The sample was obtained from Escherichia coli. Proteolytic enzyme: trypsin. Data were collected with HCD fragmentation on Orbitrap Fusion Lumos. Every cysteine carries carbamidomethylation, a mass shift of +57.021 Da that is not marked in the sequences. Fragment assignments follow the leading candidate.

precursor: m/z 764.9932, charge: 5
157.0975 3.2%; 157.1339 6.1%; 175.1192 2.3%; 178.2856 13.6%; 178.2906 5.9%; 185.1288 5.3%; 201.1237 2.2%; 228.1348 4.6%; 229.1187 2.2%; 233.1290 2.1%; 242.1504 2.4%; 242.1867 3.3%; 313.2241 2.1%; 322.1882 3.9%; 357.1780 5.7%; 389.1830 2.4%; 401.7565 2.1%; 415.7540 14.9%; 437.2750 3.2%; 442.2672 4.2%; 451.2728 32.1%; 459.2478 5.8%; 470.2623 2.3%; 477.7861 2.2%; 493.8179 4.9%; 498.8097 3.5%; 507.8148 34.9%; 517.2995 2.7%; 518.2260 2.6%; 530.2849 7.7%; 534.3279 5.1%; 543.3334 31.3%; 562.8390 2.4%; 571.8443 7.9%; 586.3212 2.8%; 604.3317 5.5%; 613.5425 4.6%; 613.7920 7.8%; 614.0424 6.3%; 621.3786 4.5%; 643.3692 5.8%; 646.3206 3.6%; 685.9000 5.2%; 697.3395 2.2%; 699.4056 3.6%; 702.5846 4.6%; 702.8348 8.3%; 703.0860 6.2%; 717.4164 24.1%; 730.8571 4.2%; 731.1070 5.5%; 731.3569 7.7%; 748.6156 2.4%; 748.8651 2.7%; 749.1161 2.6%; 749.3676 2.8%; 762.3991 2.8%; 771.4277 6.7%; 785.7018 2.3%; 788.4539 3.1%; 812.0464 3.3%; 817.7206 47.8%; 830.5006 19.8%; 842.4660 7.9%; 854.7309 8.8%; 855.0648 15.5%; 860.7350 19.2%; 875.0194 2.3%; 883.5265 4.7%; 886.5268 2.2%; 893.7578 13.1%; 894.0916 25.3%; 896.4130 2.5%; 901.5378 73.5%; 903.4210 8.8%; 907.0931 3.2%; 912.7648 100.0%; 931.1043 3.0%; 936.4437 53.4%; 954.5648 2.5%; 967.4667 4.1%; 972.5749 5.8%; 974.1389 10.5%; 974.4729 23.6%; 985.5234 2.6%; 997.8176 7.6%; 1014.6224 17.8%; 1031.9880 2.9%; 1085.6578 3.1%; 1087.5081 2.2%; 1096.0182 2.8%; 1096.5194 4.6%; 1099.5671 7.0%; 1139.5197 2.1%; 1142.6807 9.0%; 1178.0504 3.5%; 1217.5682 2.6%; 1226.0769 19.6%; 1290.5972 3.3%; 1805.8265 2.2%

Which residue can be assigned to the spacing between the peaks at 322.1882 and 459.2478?
The difference is 137.0596, which corresponds to histidine (H), residue mass 137.0589.

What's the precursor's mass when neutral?
3819.930 Da, where the mass equals 5 times (m/z − 1.00728).

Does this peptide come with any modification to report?
Yes, it bears methylation on E27.

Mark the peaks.
157.0975 (internal-GV) | 157.1339 (internal-LA-CO) | 175.1192 (y1) | 185.1288 (internal-LA) | 201.1237 (internal-SL) | 228.1348 (internal-AGV) | 229.1187 (internal-VE) | 242.1504 (internal-QL) | 322.1882 (y2) | 357.1780 (internal-AGVE) | 389.1830 (internal-PYQ) | 415.7540 (b8++) | 442.2672 (b9-H2O++) | 451.2728 (b9++) | 459.2478 (y3) | 498.8097 (b10-H2O++) | 507.8148 (b10++) | 517.2995 (b5) | 518.2260 (internal-EPYQ) | 530.2849 (y4) | 534.3279 (b11-H2O++) | 543.3334 (b11++) | 562.8390 (b12-H2O++) | 571.8443 (b12++) | 586.3212 (b6-H2O) | 604.3317 (b6) | 621.3786 (b13++) | 643.3692 (y5) | 646.3206 (internal-PYQEK) | 685.9000 (b14++) | 697.3395 (y11++) | 699.4056 (b7-H2O) | 717.4164 (b7) | 771.4277 (y6) | 817.7206 (y20+++) | 830.5006 (b8) | 842.4660 (y7) | 860.7350 (y21+++) | 883.5265 (b9-H2O) | 893.7578 (y22+++) | 894.0916 (y22+++ isotope) | 901.5378 (b9) | 903.4210 (y15++) | 912.7648 (y23+++) | 936.4437 (y24+++) | 967.4667 (y16++) | 974.1389 (y25+++) | 974.4729 (y25+++ isotope) | 985.5234 (y8) | 997.8176 (y26+++) | 1014.6224 (b10) | 1031.9880 (y17++) | 1085.6578 (b11) | 1087.5081 (y18-NH3++) | 1096.0182 (y18++) | 1096.5194 (y18++ isotope) | 1099.5671 (y9) | 1142.6807 (b12) | 1217.5682 (y20-NH3++) | 1226.0769 (y20++) | 1290.5972 (y21++) | 1805.8265 (y15)

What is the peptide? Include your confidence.
KTSSLSILAIAGVEPYQEKPGEEYMNE(me)AQLAHFR (0.90)

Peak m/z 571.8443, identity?
You are looking at b12++ at m/z 571.8443, which corresponds to the first 12 residues (KTSSLSILAIAG), charge 2+.